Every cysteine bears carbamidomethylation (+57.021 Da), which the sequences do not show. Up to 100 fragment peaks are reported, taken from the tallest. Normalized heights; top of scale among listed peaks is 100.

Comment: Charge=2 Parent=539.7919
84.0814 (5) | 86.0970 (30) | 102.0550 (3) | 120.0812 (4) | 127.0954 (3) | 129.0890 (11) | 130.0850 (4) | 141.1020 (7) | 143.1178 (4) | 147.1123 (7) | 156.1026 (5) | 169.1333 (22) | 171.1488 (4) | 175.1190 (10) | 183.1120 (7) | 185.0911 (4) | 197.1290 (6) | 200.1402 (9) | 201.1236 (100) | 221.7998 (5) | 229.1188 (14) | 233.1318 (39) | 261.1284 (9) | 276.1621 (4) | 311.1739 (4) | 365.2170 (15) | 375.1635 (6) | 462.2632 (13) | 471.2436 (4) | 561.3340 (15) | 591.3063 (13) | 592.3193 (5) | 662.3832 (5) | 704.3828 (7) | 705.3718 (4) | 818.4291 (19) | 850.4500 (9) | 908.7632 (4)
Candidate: DISTTPVFAK
Certainty: 99%
Error: -1.3 ppm
Bond coverage: 5 of 9
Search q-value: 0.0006
Observed mass: 1077.569 Da
Order not shown by the fragments: D1-I2, S3-T4, P6-V7, F8-A9
Assigned peaks: imm K-NH3 (84.0814); imm L/I (86.0970); imm F (120.0812); y1-NH3 (130.0850); y1 (147.1123); PV-CO internal (169.1333); PV internal (197.1290); y2-H2O (200.1402); a2 (201.1236); b2 (229.1188); y3 (365.2170); y5 (561.3340); y6 (662.3832); y8 (850.4500)

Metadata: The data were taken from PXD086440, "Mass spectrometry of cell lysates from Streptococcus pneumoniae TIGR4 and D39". Organisms in this study: Streptococcus pneumoniae TIGR4 and Streptococcus pneumoniae D39. Experimental condition: strain: TIGR4; genotype: wild type; material: cell lysate; extract: size-exclusion fractions 4-5, >10 kDa, SDS-PAGE band. Protein cleavage by trypsin. MS instrument: Q Exactive HF.